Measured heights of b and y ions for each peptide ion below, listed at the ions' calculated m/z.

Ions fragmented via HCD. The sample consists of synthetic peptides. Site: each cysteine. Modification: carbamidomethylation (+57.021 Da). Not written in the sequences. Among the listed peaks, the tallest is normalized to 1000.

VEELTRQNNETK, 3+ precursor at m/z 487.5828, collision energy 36
248.160, 1000 y2
616.815, 790 y10(2+)
681.336, 770 y11(2+)
147.113, 660 y1
229.118, 560 b2
552.294, 320 y9(2+)
495.752, 190 y8(2+)
990.496, 160 y8
889.449, 90 y7
1103.580, 90 y9
491.246, 80 y4
605.289, 80 y5
733.348, 80 y6
358.161, 60 b3
377.203, 60 y3
445.228, 40 y7(2+)
728.394, 20 b6
1232.623, 20 y10

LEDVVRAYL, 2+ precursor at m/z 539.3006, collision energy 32
835.467, 1000 y7
964.510, 330 y8
621.372, 240 y5
243.134, 230 b2
720.440, 210 y6
358.161, 130 b3
522.303, 100 y4
946.499, 90 b8
783.436, 60 b7
132.102, 40 y1
712.399, 40 b6
295.165, 20 y2
356.703, 20 b6(2+)
457.229, 20 b4
392.222, 10 b7(2+)

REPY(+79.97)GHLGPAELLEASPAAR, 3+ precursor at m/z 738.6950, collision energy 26
700.822, 1000 b12(2+)
757.364, 740 b13(2+)
644.280, 680 b11(2+)
701.358, 670 y7
964.967, 520 y18(2+)
814.442, 480 y8
572.315, 460 y6
821.885, 460 b14(2+)
495.713, 360 b8(2+)
857.403, 360 b15(2+)
286.151, 350 b2
410.661, 310 b6(2+)
579.758, 290 b10(2+)
820.314, 270 b6
414.246, 240 y4
927.526, 240 y9
501.278, 230 y5
933.398, 230 b7
467.203, 210 b7(2+)
1281.680, 190 y13
697.886, 180 y14(2+)
1056.568, 180 y10
1224.658, 180 y12
900.919, 160 b16(2+)
175.119, 90 y1
612.833, 70 y12(2+)

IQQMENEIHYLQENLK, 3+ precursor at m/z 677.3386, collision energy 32
242.150, 1000 b2
1044.547, 611 y8
830.904, 544 y13(2+)
907.488, 511 y7
885.909, 422 b14(2+)
894.933, 400 y14(2+)
744.425, 389 y6
147.113, 355 y1
522.777, 311 y8(2+)
700.862, 311 y11(2+)
765.383, 311 y12(2+)
631.341, 244 y5
370.208, 222 b3
374.240, 222 y3
503.282, 178 y4
260.197, 167 y2
1157.631, 156 y9
579.319, 133 y9(2+)
942.451, 111 b15(2+)
643.841, 89 y10(2+)
1400.717, 78 y11
958.962, 44 y15(2+)
1529.759, 44 y12

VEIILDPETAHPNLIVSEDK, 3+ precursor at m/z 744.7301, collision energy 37
229.118, 1000 b2
1014.547, 520 y9
342.202, 350 b3
775.396, 340 y14(2+)
262.140, 200 y2
478.214, 190 y4
577.283, 150 y5
147.113, 100 y1
1151.605, 90 y10
690.367, 60 y6
1549.786, 60 y14
576.306, 50 y10(2+)
662.349, 50 y12(2+)
917.494, 40 y8
391.182, 30 y3
455.286, 30 b4
832.910, 30 y15(2+)
1222.643, 30 y11
1323.690, 30 y12
803.451, 20 y7
889.452, 20 y16(2+)

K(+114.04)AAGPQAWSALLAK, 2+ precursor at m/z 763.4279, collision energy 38
218.150, 1000 y2
385.219, 930 b3
147.113, 720 y1
314.182, 590 b2
331.234, 580 y3
602.387, 530 y6
738.389, 430 b7
788.466, 430 y7
859.504, 420 y8
1141.636, 370 y11
1082.538, 360 b10
1212.674, 310 y12
444.318, 300 y4
442.241, 290 b4
515.355, 260 y5
1084.615, 220 y10
667.352, 140 b6
1195.622, 130 b11
1283.711, 120 y13
506.254, 110 b9(2+)
571.322, 100 y11(2+)
642.359, 100 y13(2+)
369.698, 80 b7(2+)

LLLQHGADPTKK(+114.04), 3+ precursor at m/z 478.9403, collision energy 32
587.351, 1000 y4
484.251, 990 y8(2+)
604.823, 550 y10(2+)
830.437, 460 y7
661.365, 370 y11(2+)
227.175, 320 b2
967.496, 290 y8
389.251, 260 y2
294.179, 130 y4(2+)
490.298, 120 y3
702.378, 110 y5
773.415, 110 y6
548.281, 90 y9(2+)
848.462, 60 b8
261.156, 20 y1
340.259, 10 b3
1095.554, 10 y9

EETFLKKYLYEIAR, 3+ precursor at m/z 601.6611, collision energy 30
651.346, 1000 y5
772.945, 670 y12(2+)
488.283, 530 y4
764.430, 400 y6
592.345, 290 y9(2+)
927.493, 280 y7
722.422, 270 y11(2+)
359.240, 250 y3
648.887, 230 y10(2+)
259.092, 220 b2
1055.588, 160 y8
528.298, 140 y8(2+)
175.119, 80 y1
360.140, 60 b3
837.467, 60 y13(2+)
246.156, 50 y2
876.483, 50 b7
658.350, 40 b10(2+)
326.177, 30 y5(2+)

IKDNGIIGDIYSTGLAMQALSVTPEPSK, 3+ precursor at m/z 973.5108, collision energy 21
658.341, 1000 y6
557.293, 790 y5
844.441, 700 y8
957.525, 520 y9
981.504, 490 b19(2+)
331.198, 480 y3
1028.562, 340 y10
757.409, 310 y7
945.985, 260 b18(2+)
1156.621, 260 y11
816.436, 250 b16(2+)
1038.046, 250 b20(2+)
1181.620, 240 b23(2+)
1287.661, 200 y12
1294.667, 160 b25(2+)
1081.562, 130 b21(2+)
1131.096, 120 b22(2+)
1358.698, 120 y13
881.956, 110 b17(2+)
641.362, 100 b6
754.446, 90 b7
644.334, 80 y12(2+)
780.917, 80 b15(2+)
1039.578, 80 b10
724.375, 70 b14(2+)
578.814, 60 y11(2+)
926.494, 60 b9
1202.642, 60 b11
528.278, 50 b5
940.477, 50 y18(2+)
1631.864, 50 b16
1139.585, 40 y22(2+)
1289.674, 40 b12
1560.827, 40 b15
147.113, 30 y1
815.429, 30 y16(2+)
858.945, 30 y17(2+)
1390.721, 30 b13
460.240, 20 y4
645.340, 20 b12(2+)
1083.043, 20 y21(2+)
1447.743, 20 b14
1471.782, 20 y14
1528.804, 20 y15
1762.904, 20 b17
234.145, 10 y2
242.186, 10 b2
679.853, 10 y13(2+)
811.467, 10 b8
1386.710, 10 b27(2+)

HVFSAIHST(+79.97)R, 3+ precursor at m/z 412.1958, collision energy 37
237.135, 1000 b2
175.119, 960 y1
384.203, 300 b3
542.272, 220 b5
471.235, 210 b4

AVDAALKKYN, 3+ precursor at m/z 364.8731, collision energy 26
461.753, 1000 y8(2+)
511.287, 380 y9(2+)
404.240, 320 y7(2+)
552.314, 240 y4
368.721, 230 y6(2+)
665.398, 180 y5
736.435, 150 y6
424.219, 130 y3
171.113, 120 b2
133.061, 110 y1
286.140, 60 b3
333.203, 60 y5(2+)
807.472, 60 y7
296.124, 50 y2
357.177, 30 b4
922.499, 30 y8

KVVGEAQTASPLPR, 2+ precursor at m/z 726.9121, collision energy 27
1225.654, 1000 y12
1126.585, 863 y11
940.521, 490 y9
741.425, 412 y7
869.484, 373 y8
569.341, 294 y5
327.239, 255 b3
1324.722, 255 y13
482.309, 235 y4
513.303, 235 b5
613.330, 216 y12(2+)
640.378, 216 y6
228.171, 196 b2
272.172, 196 y2
584.340, 137 b6
1069.564, 137 y10
712.399, 118 b7
971.516, 118 b10
884.484, 98 b9
1181.652, 98 b12
175.119, 59 y1
813.446, 59 b8
384.261, 39 b4
385.256, 39 y3
662.865, 39 y13(2+)

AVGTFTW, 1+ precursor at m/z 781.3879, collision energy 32
306.145, 1000 y2
205.097, 600 y1
171.113, 380 b2
329.182, 350 b4
228.134, 170 b3
476.250, 130 b5
577.298, 120 b6
453.213, 70 y3
710.351, 50 y6